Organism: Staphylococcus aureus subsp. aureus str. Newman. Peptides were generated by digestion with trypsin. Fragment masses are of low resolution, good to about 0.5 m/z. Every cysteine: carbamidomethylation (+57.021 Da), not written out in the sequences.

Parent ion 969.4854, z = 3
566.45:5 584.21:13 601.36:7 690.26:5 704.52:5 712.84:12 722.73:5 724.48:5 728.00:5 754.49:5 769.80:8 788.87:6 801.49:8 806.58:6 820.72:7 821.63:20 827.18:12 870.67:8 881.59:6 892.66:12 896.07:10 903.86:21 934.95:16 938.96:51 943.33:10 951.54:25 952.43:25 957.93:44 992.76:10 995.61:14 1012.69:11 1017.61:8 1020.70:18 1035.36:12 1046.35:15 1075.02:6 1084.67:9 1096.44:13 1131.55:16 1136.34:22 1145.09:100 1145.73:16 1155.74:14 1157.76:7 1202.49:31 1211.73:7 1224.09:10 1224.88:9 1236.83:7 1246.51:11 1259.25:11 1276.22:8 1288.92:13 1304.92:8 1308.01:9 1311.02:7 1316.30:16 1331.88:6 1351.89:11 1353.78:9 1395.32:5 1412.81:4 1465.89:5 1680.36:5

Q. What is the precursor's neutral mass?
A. (m/z − 1.00728) × 3 = 2905.434 Da.

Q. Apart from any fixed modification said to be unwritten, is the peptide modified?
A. Affirmative: a heavy SILAC label on K26.

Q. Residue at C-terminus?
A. K = lysine.

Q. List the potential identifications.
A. {"QFNNNPTTIAGFHLDTDQAPVLDELK(+8)": "99%"}

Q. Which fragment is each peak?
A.
b5-NH3	601.36
b13-H2O^2	712.84
y14^2	801.49
y7	821.63
b15-H2O^2	827.18
y8	892.66
y16^2	903.86
b17-H2O^2	934.95
y17^2	938.96
y18^2	995.61
b9-H2O	1012.69
y9	1020.70
y19^2	1046.35
b10-NH3	1084.67
y21-H2O^2	1136.34
y21^2	1145.09
y22^2	1202.49
y11	1236.83
y23^2	1259.25
y24^2	1316.30
y12	1351.89

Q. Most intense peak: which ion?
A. m/z 1145.09 is identified as y21^2, representing the last 21 residues (PTTIAGFHLDTDQAPVLDELK), charge 2+.

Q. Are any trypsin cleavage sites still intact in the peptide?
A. There are none.

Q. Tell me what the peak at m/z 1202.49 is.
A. The ion y22^2 gives the peak at m/z 1202.49; it corresponds to the last 22 residues (NPTTIAGFHLDTDQAPVLDELK), charge 2+.

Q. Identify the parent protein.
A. Uncharacterized protein (NWMN_1746, A0A0H3KHB9), residues 25 to 50.